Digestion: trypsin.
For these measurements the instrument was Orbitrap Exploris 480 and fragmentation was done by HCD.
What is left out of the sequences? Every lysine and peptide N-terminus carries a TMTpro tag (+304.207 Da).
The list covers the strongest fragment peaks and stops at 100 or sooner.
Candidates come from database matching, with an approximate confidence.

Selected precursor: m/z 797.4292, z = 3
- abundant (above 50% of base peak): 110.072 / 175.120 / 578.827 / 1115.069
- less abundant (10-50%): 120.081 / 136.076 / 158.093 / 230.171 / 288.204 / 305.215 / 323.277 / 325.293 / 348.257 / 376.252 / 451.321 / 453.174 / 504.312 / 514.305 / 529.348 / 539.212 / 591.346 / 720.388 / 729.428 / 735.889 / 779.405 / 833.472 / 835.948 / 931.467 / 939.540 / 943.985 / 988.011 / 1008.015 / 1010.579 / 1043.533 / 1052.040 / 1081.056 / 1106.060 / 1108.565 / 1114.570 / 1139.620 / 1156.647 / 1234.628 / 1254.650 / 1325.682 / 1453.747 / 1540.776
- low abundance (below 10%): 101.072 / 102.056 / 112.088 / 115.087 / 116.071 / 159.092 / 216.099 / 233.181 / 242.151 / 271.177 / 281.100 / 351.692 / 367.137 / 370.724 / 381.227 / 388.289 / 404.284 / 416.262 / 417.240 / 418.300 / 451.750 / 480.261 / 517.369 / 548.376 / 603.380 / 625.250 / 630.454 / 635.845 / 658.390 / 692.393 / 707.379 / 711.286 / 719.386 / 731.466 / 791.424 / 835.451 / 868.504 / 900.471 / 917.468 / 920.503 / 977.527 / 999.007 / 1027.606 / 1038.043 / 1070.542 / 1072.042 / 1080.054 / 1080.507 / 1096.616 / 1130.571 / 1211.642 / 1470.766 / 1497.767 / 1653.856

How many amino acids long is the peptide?
The peptide is 20 residues long.

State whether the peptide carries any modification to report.
Negative.

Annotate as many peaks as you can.
101.072 Q immonium, 102.056 E immonium, 112.088 R-NH3 immonium, 158.093 y1-NH3, 175.120 y1, 216.099 QS internal, 242.151 IQ internal, 271.177 y2-NH3, 288.204 y2, 305.215 intact tag, 348.257 a1, 376.252 b1, 416.262 y3, 504.312 b2, 514.305 y9^2+, 529.348 y4, 578.827 y10^2+, 591.346 b3, 658.390 y5, 692.393 a4, 707.379 y13^2+, 720.388 b4, 729.428 y6, 735.889 y14^2+, 779.405 y15^2+, 791.424 p-H2O^3+, 833.472 b5, 835.948 y16^2+, 868.504 y7-NH3, 900.471 y17^2+, 920.503 b6, 931.467 b16^2+, 939.540 y8-NH3, 943.985 y18^2+, 977.527 b7, 988.011 b17^2+, 999.007 y19-H2O^2+, 1008.015 y19^2+, 1010.579 y9-NH3, 1027.606 y9, 1043.533 b18-NH3^2+, 1052.040 b18^2+, 1139.620 y10-NH3, 1156.647 y10, 1234.628 b10, 1254.650 y11-NH3, 1325.682 y12-NH3, 1453.747 y14-NH3, 1470.766 y14, 1540.776 y15-NH3, 1653.856 y16-NH3

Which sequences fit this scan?
AQSELSGAADEAARAEIQIR (firm)

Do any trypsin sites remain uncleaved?
It contains 1, located after R14.